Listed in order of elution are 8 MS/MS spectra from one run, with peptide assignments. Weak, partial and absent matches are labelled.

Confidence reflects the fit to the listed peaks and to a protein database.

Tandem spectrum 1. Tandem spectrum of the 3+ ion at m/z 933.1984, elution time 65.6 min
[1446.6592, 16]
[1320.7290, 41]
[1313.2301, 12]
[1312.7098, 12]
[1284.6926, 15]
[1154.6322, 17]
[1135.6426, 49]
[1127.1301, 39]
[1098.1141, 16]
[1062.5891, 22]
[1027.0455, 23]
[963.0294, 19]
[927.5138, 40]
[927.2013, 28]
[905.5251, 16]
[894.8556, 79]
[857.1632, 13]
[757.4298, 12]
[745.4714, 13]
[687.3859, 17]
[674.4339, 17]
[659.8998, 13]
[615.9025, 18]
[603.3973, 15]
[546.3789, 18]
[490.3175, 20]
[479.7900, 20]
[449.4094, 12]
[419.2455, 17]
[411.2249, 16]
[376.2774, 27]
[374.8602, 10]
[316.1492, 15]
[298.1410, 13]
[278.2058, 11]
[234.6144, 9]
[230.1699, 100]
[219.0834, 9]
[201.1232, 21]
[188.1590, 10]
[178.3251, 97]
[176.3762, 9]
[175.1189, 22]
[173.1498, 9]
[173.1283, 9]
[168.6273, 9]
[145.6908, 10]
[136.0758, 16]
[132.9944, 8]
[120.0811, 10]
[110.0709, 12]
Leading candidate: DISLVPTRQEVEAEK[+229.1629]QAALNK[+229.1629] - 90%
Fragment matches:
[1446.6592, 16] (unassigned)
[1320.7290, 41] (unassigned)
[1313.2301, 12] (unassigned)
[1312.7098, 12] (unassigned)
[1284.6926, 15] (unassigned)
[1154.6322, 17] (b19^2)
[1135.6426, 49] (y16^2)
[1127.1301, 39] (y16-NH3^2)
[1098.1141, 16] (b18^2)
[1062.5891, 22] (b17^2)
[1027.0455, 23] (b16^2)
[963.0294, 19] (b15^2)
[927.5138, 40] (prec-NH3^3)
[927.2013, 28] (prec-H2O^3)
[905.5251, 16] (unassigned)
[894.8556, 79] (y20^3)
[857.1632, 13] (y19^3)
[757.4298, 12] (unassigned)
[745.4714, 13] (y5)
[687.3859, 17] (int. EAEK[+229.1629])
[674.4339, 17] (y4)
[659.8998, 13] (unassigned)
[615.9025, 18] (y7^2)
[603.3973, 15] (y3)
[546.3789, 18] (unassigned)
[490.3175, 20] (y2)
[479.7900, 20] (unassigned)
[449.4094, 12] (unassigned)
[419.2455, 17] (unassigned)
[411.2249, 16] (b4-H2O)
[376.2774, 27] (y1)
[374.8602, 10] (unassigned)
[316.1492, 15] (b3)
[298.1410, 13] (b3-H2O)
[278.2058, 11] (unassigned)
[234.6144, 9] (unassigned)
[230.1699, 100] (tag ion)
[219.0834, 9] (unassigned)
[201.1232, 21] (a2)
[188.1590, 10] (unassigned)
[178.3251, 97] (unassigned)
[176.3762, 9] (unassigned)
[175.1189, 22] (unassigned)
[173.1498, 9] (unassigned)
[173.1283, 9] (unassigned)
[168.6273, 9] (unassigned)
[145.6908, 10] (unassigned)
[136.0758, 16] (unassigned)
[132.9944, 8] (unassigned)
[120.0811, 10] (unassigned)
[110.0709, 12] (unassigned)

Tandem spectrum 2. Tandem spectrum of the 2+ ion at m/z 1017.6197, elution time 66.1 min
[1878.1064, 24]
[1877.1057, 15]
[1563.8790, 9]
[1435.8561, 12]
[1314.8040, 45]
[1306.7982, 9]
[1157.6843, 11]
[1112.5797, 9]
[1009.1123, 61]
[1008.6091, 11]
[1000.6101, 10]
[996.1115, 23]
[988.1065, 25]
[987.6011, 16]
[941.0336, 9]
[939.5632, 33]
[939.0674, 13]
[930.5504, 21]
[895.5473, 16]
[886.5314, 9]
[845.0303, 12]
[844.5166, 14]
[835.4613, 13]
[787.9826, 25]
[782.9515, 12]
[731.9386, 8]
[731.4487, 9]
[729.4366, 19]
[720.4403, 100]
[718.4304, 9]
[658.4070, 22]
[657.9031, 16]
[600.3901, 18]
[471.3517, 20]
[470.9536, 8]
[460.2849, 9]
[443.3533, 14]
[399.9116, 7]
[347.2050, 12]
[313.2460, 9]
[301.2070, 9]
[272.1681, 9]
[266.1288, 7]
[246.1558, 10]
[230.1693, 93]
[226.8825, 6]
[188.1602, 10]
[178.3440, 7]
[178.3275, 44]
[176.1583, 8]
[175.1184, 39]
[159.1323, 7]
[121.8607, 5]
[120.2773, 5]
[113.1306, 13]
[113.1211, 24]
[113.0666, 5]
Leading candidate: [+229.1629]-KIEEIK[+229.1629]DFLLTAR - 50%; else K[+229.1629]IEEIK[+229.1629]DFLLTAR - 45%
Fragment matches, assuming the first:
[1878.1064, 24] (unassigned)
[1877.1057, 15] (unassigned)
[1563.8790, 9] (y11)
[1435.8561, 12] (unassigned)
[1314.8040, 45] (b7)
[1306.7982, 9] (unassigned)
[1157.6843, 11] (unassigned)
[1112.5797, 9] (unassigned)
[1009.1123, 61] (prec-NH3^2)
[1008.6091, 11] (prec-H2O^2)
[1000.6101, 10] (unassigned)
[996.1115, 23] (unassigned)
[988.1065, 25] (unassigned)
[987.6011, 16] (unassigned)
[941.0336, 9] (unassigned)
[939.5632, 33] (unassigned)
[939.0674, 13] (unassigned)
[930.5504, 21] (b12^2)
[895.5473, 16] (unassigned)
[886.5314, 9] (b11-NH3^2)
[845.0303, 12] (unassigned)
[844.5166, 14] (b10^2)
[835.4613, 13] (y7)
[787.9826, 25] (b9^2)
[782.9515, 12] (unassigned)
[731.9386, 8] (unassigned)
[731.4487, 9] (b8^2)
[729.4366, 19] (b4)
[720.4403, 100] (y6)
[718.4304, 9] (unassigned)
[658.4070, 22] (b7^2 isotope)
[657.9031, 16] (b7^2)
[600.3901, 18] (b3)
[471.3517, 20] (b2)
[470.9536, 8] (unassigned)
[460.2849, 9] (y4)
[443.3533, 14] (a2)
[399.9116, 7] (unassigned)
[347.2050, 12] (y3)
[313.2460, 9] (unassigned)
[301.2070, 9] (unassigned)
[272.1681, 9] (unassigned)
[266.1288, 7] (unassigned)
[246.1558, 10] (y2)
[230.1693, 93] (tag ion)
[226.8825, 6] (unassigned)
[188.1602, 10] (unassigned)
[178.3440, 7] (unassigned)
[178.3275, 44] (unassigned)
[176.1583, 8] (unassigned)
[175.1184, 39] (y1)
[159.1323, 7] (unassigned)
[121.8607, 5] (unassigned)
[120.2773, 5] (unassigned)
[113.1306, 13] (unassigned)
[113.1211, 24] (unassigned)
[113.0666, 5] (unassigned)

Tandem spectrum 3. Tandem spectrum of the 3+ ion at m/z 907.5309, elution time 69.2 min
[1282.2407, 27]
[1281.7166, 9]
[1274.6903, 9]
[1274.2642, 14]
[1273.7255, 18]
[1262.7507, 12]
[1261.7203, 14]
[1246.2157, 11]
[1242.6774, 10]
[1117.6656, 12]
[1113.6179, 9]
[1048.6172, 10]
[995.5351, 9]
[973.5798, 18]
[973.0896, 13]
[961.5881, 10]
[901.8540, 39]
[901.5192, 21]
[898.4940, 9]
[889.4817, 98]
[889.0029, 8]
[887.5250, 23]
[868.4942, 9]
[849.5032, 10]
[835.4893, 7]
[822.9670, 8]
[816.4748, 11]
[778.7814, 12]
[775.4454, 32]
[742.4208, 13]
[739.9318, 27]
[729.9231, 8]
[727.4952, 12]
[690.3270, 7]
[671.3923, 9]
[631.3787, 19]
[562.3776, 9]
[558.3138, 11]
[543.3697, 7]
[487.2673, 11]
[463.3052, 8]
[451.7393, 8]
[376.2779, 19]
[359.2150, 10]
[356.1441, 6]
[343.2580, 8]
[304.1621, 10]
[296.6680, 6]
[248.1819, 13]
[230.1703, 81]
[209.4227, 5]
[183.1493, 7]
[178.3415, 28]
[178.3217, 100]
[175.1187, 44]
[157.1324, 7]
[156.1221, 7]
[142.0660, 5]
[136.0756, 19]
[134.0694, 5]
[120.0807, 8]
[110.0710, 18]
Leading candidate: [+229.1629]-EQAIAMLK[+229.1629]DK[+229.1629]EPGSFIVR picked at isotope +1 - 85%
Fragment matches:
[1282.2407, 27] (unassigned)
[1281.7166, 9] (unassigned)
[1274.6903, 9] (unassigned)
[1274.2642, 14] (unassigned)
[1273.7255, 18] (unassigned)
[1262.7507, 12] (unassigned)
[1261.7203, 14] (unassigned)
[1246.2157, 11] (unassigned)
[1242.6774, 10] (unassigned)
[1117.6656, 12] (unassigned)
[1113.6179, 9] (unassigned)
[1048.6172, 10] (unassigned)
[995.5351, 9] (unassigned)
[973.5798, 18] (unassigned)
[973.0896, 13] (b11^2)
[961.5881, 10] (unassigned)
[901.8540, 39] (prec-NH3^3 isotope)
[901.5192, 21] (prec-NH3^3)
[898.4940, 9] (unassigned)
[889.4817, 98] (unassigned)
[889.0029, 8] (unassigned)
[887.5250, 23] (unassigned)
[868.4942, 9] (unassigned)
[849.5032, 10] (unassigned)
[835.4893, 7] (unassigned)
[822.9670, 8] (unassigned)
[816.4748, 11] (unassigned)
[778.7814, 12] (unassigned)
[775.4454, 32] (y7)
[742.4208, 13] (b5)
[739.9318, 27] (unassigned)
[729.9231, 8] (b9^2)
[727.4952, 12] (unassigned)
[690.3270, 7] (unassigned)
[671.3923, 9] (b4)
[631.3787, 19] (y9^2)
[562.3776, 9] (unassigned)
[558.3138, 11] (b3)
[543.3697, 7] (unassigned)
[487.2673, 11] (b2)
[463.3052, 8] (unassigned)
[451.7393, 8] (unassigned)
[376.2779, 19] (unassigned)
[359.2150, 10] (b1)
[356.1441, 6] (unassigned)
[343.2580, 8] (unassigned)
[304.1621, 10] (unassigned)
[296.6680, 6] (unassigned)
[248.1819, 13] (unassigned)
[230.1703, 81] (tag ion)
[209.4227, 5] (unassigned)
[183.1493, 7] (unassigned)
[178.3415, 28] (unassigned)
[178.3217, 100] (unassigned)
[175.1187, 44] (y1)
[157.1324, 7] (unassigned)
[156.1221, 7] (unassigned)
[142.0660, 5] (unassigned)
[136.0756, 19] (unassigned)
[134.0694, 5] (unassigned)
[120.0807, 8] (immonium F)
[110.0710, 18] (unassigned)

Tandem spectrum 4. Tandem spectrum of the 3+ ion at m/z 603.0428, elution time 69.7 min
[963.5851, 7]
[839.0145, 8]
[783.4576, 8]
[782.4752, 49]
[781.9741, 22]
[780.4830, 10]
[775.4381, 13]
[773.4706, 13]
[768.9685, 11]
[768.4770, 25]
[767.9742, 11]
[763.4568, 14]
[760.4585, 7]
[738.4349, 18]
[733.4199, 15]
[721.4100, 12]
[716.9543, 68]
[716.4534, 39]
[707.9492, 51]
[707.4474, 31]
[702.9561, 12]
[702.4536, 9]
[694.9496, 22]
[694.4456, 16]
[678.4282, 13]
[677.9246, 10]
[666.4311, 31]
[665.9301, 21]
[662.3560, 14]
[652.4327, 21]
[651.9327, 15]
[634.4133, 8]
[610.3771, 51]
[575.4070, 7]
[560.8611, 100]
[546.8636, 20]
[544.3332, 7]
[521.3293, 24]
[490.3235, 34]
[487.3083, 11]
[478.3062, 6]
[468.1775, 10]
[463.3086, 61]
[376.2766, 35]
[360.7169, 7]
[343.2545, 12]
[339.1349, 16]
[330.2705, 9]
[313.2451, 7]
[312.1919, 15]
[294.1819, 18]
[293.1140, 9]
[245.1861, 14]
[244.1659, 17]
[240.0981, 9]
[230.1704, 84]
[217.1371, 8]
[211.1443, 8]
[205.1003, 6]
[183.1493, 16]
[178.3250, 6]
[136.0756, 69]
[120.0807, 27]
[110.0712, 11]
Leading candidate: K[+229.1629]YLEK[+229.1629]PITMLL - 70%; else [+229.1629]-KYLEK[+229.1629]PITMLL - 15%
Fragment matches, assuming the first:
[963.5851, 7] (unassigned)
[839.0145, 8] (unassigned)
[783.4576, 8] (unassigned)
[782.4752, 49] (unassigned)
[781.9741, 22] (b9^2)
[780.4830, 10] (unassigned)
[775.4381, 13] (unassigned)
[773.4706, 13] (unassigned)
[768.9685, 11] (unassigned)
[768.4770, 25] (unassigned)
[767.9742, 11] (unassigned)
[763.4568, 14] (b4)
[760.4585, 7] (unassigned)
[738.4349, 18] (unassigned)
[733.4199, 15] (unassigned)
[721.4100, 12] (unassigned)
[716.9543, 68] (unassigned)
[716.4534, 39] (b8^2)
[707.9492, 51] (b8-H2O^2 isotope)
[707.4474, 31] (b8-H2O^2)
[702.9561, 12] (unassigned)
[702.4536, 9] (unassigned)
[694.9496, 22] (unassigned)
[694.4456, 16] (unassigned)
[678.4282, 13] (unassigned)
[677.9246, 10] (unassigned)
[666.4311, 31] (b7^2 isotope)
[665.9301, 21] (b7^2)
[662.3560, 14] (unassigned)
[652.4327, 21] (unassigned)
[651.9327, 15] (unassigned)
[634.4133, 8] (b3)
[610.3771, 51] (unassigned)
[575.4070, 7] (unassigned)
[560.8611, 100] (b5^2)
[546.8636, 20] (unassigned)
[544.3332, 7] (unassigned)
[521.3293, 24] (b2)
[490.3235, 34] (unassigned)
[487.3083, 11] (unassigned)
[478.3062, 6] (unassigned)
[468.1775, 10] (unassigned)
[463.3086, 61] (unassigned)
[376.2766, 35] (unassigned)
[360.7169, 7] (unassigned)
[343.2545, 12] (unassigned)
[339.1349, 16] (unassigned)
[330.2705, 9] (a1)
[313.2451, 7] (unassigned)
[312.1919, 15] (int. PIT)
[294.1819, 18] (int. PIT-H2O)
[293.1140, 9] (unassigned)
[245.1861, 14] (y2)
[244.1659, 17] (unassigned)
[240.0981, 9] (unassigned)
[230.1704, 84] (tag ion)
[217.1371, 8] (unassigned)
[211.1443, 8] (unassigned)
[205.1003, 6] (unassigned)
[183.1493, 16] (unassigned)
[178.3250, 6] (unassigned)
[136.0756, 69] (immonium Y)
[120.0807, 27] (unassigned)
[110.0712, 11] (unassigned)

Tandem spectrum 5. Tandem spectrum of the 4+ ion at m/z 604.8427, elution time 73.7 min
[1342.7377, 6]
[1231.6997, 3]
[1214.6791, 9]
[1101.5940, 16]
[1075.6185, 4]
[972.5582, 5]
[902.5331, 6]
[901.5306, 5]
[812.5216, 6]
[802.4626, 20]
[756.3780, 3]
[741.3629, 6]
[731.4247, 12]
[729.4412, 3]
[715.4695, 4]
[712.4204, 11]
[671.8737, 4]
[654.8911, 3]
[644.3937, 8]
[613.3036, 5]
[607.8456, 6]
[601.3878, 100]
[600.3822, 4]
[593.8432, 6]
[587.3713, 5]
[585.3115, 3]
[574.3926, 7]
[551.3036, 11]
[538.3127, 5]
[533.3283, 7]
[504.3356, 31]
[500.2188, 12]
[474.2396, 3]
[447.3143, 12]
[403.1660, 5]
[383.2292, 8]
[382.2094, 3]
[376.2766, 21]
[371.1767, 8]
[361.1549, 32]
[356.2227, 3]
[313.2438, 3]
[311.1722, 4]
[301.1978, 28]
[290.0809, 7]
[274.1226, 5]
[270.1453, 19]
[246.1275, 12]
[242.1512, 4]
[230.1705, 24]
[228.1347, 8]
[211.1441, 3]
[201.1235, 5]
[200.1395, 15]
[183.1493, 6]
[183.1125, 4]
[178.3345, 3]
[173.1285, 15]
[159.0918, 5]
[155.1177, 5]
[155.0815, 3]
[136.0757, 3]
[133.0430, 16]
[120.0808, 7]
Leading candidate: SLC[+57.0215]IPFK[+229.1629]PLC[+57.0215]ELQPGAK[+229.1629] - 99%
Fragment matches:
[1342.7377, 6] (unassigned)
[1231.6997, 3] (unassigned)
[1214.6791, 9] (unassigned)
[1101.5940, 16] (unassigned)
[1075.6185, 4] (b7)
[972.5582, 5] (int. PFK[+229.1629]PLC[+57.0215])
[902.5331, 6] (unassigned)
[901.5306, 5] (unassigned)
[812.5216, 6] (int. PFK[+229.1629]PL)
[802.4626, 20] (unassigned)
[756.3780, 3] (unassigned)
[741.3629, 6] (int. PLC[+57.0215]ELQ)
[731.4247, 12] (unassigned)
[729.4412, 3] (y5)
[715.4695, 4] (int. IPFK[+229.1629])
[712.4204, 11] (y5-NH3)
[671.8737, 4] (unassigned)
[654.8911, 3] (unassigned)
[644.3937, 8] (unassigned)
[613.3036, 5] (int. PLC[+57.0215]EL)
[607.8456, 6] (unassigned)
[601.3878, 100] (y4)
[600.3822, 4] (unassigned)
[593.8432, 6] (unassigned)
[587.3713, 5] (unassigned)
[585.3115, 3] (unassigned)
[574.3926, 7] (unassigned)
[551.3036, 11] (unassigned)
[538.3127, 5] (b7^2)
[533.3283, 7] (unassigned)
[504.3356, 31] (y3)
[500.2188, 12] (int. PLC[+57.0215]E)
[474.2396, 3] (b4)
[447.3143, 12] (y2)
[403.1660, 5] (int. LC[+57.0215]E)
[383.2292, 8] (unassigned)
[382.2094, 3] (unassigned)
[376.2766, 21] (y1)
[371.1767, 8] (int. C[+57.0215]IP)
[361.1549, 32] (b3)
[356.2227, 3] (unassigned)
[313.2438, 3] (unassigned)
[311.1722, 4] (unassigned)
[301.1978, 28] (y4^2)
[290.0809, 7] (int. C[+57.0215]E)
[274.1226, 5] (int. LC[+57.0215])
[270.1453, 19] (unassigned)
[246.1275, 12] (int. LC[+57.0215]-CO)
[242.1512, 4] (int. LQ)
[230.1705, 24] (tag ion)
[228.1347, 8] (unassigned)
[211.1441, 3] (int. IP)
[201.1235, 5] (b2)
[200.1395, 15] (unassigned)
[183.1493, 6] (int. IP-CO)
[183.1125, 4] (b2-H2O)
[178.3345, 3] (unassigned)
[173.1285, 15] (a2)
[159.0918, 5] (unassigned)
[155.1177, 5] (unassigned)
[155.0815, 3] (int. PG)
[136.0757, 3] (unassigned)
[133.0430, 16] (immonium C(cam))
[120.0808, 7] (immonium F)

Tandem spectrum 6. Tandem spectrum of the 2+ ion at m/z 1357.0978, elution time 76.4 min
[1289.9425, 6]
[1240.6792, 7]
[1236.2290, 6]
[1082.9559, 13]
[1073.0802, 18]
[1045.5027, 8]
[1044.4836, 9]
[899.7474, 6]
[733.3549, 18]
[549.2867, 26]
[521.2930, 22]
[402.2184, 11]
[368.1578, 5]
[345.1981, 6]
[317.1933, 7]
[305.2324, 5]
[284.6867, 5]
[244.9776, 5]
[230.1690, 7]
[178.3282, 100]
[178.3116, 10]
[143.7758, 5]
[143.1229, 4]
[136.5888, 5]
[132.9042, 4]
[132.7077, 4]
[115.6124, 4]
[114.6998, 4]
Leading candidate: [+229.1629]-DGFPGPEDFGPEENFDASEEAAR picked at isotope +1 - 90%
Fragment matches:
[1289.9425, 6] (unassigned)
[1240.6792, 7] (unassigned)
[1236.2290, 6] (unassigned)
[1082.9559, 13] (unassigned)
[1073.0802, 18] (unassigned)
[1045.5027, 8] (unassigned)
[1044.4836, 9] (b8)
[899.7474, 6] (unassigned)
[733.3549, 18] (y7)
[549.2867, 26] (b3)
[521.2930, 22] (a3)
[402.2184, 11] (b2)
[368.1578, 5] (unassigned)
[345.1981, 6] (b1)
[317.1933, 7] (y3)
[305.2324, 5] (unassigned)
[284.6867, 5] (unassigned)
[244.9776, 5] (unassigned)
[230.1690, 7] (tag ion)
[178.3282, 100] (unassigned)
[178.3116, 10] (unassigned)
[143.7758, 5] (unassigned)
[143.1229, 4] (unassigned)
[136.5888, 5] (unassigned)
[132.9042, 4] (unassigned)
[132.7077, 4] (unassigned)
[115.6124, 4] (unassigned)
[114.6998, 4] (unassigned)

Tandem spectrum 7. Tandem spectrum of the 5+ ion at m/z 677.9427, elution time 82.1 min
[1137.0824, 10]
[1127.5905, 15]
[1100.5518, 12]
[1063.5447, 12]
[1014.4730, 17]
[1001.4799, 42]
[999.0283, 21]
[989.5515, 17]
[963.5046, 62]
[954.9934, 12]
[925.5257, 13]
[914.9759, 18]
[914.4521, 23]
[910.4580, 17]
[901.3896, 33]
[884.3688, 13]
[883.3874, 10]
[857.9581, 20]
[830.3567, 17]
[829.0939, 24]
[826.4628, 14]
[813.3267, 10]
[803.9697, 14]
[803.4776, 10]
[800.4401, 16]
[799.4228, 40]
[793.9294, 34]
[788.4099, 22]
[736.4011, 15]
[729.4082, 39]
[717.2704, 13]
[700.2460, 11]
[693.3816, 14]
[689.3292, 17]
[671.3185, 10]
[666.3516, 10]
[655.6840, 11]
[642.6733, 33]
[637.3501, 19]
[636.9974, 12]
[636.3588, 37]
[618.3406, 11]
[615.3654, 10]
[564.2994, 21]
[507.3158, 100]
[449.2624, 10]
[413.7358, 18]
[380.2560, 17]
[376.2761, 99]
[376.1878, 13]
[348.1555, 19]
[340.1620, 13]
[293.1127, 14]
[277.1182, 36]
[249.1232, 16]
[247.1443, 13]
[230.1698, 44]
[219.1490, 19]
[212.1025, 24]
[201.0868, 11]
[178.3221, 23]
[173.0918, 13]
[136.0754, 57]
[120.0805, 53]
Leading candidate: AEDNADTLALVFEAPNQEK[+229.1629]VSDYEMK[+229.1629] - 99%
Fragment matches:
[1137.0824, 10] (y15^2)
[1127.5905, 15] (unassigned)
[1100.5518, 12] (y7)
[1063.5447, 12] (y14^2)
[1014.4730, 17] (b10)
[1001.4799, 42] (y6)
[999.0283, 21] (y13^2)
[989.5515, 17] (unassigned)
[963.5046, 62] (y12^2)
[954.9934, 12] (y12-NH3^2)
[925.5257, 13] (int. PNQEK[+229.1629]V)
[914.9759, 18] (y11^2)
[914.4521, 23] (y5)
[910.4580, 17] (unassigned)
[901.3896, 33] (b9)
[884.3688, 13] (b9-NH3)
[883.3874, 10] (b9-H2O)
[857.9581, 20] (y10^2)
[830.3567, 17] (b8)
[829.0939, 24] (unassigned)
[826.4628, 14] (int. PNQEK[+229.1629])
[813.3267, 10] (b8-NH3)
[803.9697, 14] (unassigned)
[803.4776, 10] (unassigned)
[800.4401, 16] (unassigned)
[799.4228, 40] (y4)
[793.9294, 34] (y9^2)
[788.4099, 22] (unassigned)
[736.4011, 15] (unassigned)
[729.4082, 39] (y8^2)
[717.2704, 13] (b7)
[700.2460, 11] (b7-NH3)
[693.3816, 14] (unassigned)
[689.3292, 17] (unassigned)
[671.3185, 10] (unassigned)
[666.3516, 10] (y13^3)
[655.6840, 11] (unassigned)
[642.6733, 33] (y12^3)
[637.3501, 19] (unassigned)
[636.9974, 12] (unassigned)
[636.3588, 37] (y3)
[618.3406, 11] (unassigned)
[615.3654, 10] (int. QEK[+229.1629])
[564.2994, 21] (unassigned)
[507.3158, 100] (y2)
[449.2624, 10] (unassigned)
[413.7358, 18] (unassigned)
[380.2560, 17] (unassigned)
[376.2761, 99] (y1)
[376.1878, 13] (int. VFE)
[348.1555, 19] (int. FEA)
[340.1620, 13] (int. PNQ)
[293.1127, 14] (int. YE)
[277.1182, 36] (int. FE)
[249.1232, 16] (int. FE-CO)
[247.1443, 13] (int. VF)
[230.1698, 44] (tag ion)
[219.1490, 19] (int. VF-CO)
[212.1025, 24] (int. PN)
[201.0868, 11] (b2)
[178.3221, 23] (unassigned)
[173.0918, 13] (a2)
[136.0754, 57] (immonium Y)
[120.0805, 53] (immonium F)

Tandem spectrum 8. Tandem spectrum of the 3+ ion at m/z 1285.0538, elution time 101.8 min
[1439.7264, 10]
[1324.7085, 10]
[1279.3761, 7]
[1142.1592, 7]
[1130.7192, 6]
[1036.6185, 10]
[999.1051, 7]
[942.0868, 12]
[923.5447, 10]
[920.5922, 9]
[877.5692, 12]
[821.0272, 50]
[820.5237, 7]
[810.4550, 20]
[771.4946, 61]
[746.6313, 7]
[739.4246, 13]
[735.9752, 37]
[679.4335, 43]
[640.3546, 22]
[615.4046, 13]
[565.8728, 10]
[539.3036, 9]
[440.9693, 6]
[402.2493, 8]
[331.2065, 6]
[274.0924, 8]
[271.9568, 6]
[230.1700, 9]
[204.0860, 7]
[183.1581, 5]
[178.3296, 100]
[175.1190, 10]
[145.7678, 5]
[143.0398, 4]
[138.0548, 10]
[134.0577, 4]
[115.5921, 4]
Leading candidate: [+229.1629]-SVFK[+229.1629]PIVQIAVIENSESLDC[+57.0215]QLLAVTHAGVR picked at isotope +1 - 99%
Fragment matches:
[1439.7264, 10] (y13)
[1324.7085, 10] (y12)
[1279.3761, 7] (unassigned)
[1142.1592, 7] (b17-NH3^2)
[1130.7192, 6] (b6)
[1036.6185, 10] (y10)
[999.1051, 7] (b14^2)
[942.0868, 12] (b13^2)
[923.5447, 10] (y9)
[920.5922, 9] (b4)
[877.5692, 12] (b12^2)
[821.0272, 50] (b11^2)
[820.5237, 7] (unassigned)
[810.4550, 20] (y8)
[771.4946, 61] (b10^2)
[746.6313, 7] (unassigned)
[739.4246, 13] (y7)
[735.9752, 37] (b9^2)
[679.4335, 43] (b8^2)
[640.3546, 22] (y6)
[615.4046, 13] (b7^2)
[565.8728, 10] (b6^2)
[539.3036, 9] (y5)
[440.9693, 6] (unassigned)
[402.2493, 8] (y4)
[331.2065, 6] (y3)
[274.0924, 8] (unassigned)
[271.9568, 6] (unassigned)
[230.1700, 9] (tag ion)
[204.0860, 7] (unassigned)
[183.1581, 5] (unassigned)
[178.3296, 100] (unassigned)
[175.1190, 10] (y1)
[145.7678, 5] (unassigned)
[143.0398, 4] (unassigned)
[138.0548, 10] (unassigned)
[134.0577, 4] (unassigned)
[115.5921, 4] (unassigned)

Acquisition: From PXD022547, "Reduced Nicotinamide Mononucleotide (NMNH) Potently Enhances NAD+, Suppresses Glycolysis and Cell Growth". The sample originates from Homo sapiens. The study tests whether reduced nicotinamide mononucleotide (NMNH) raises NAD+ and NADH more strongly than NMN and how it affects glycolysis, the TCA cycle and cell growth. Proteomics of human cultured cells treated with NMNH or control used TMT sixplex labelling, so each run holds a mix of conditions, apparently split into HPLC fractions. The protease used was trypsin. Fragmentation was carried out by HCD, with Orbitrap Fusion Lumos as the instrument.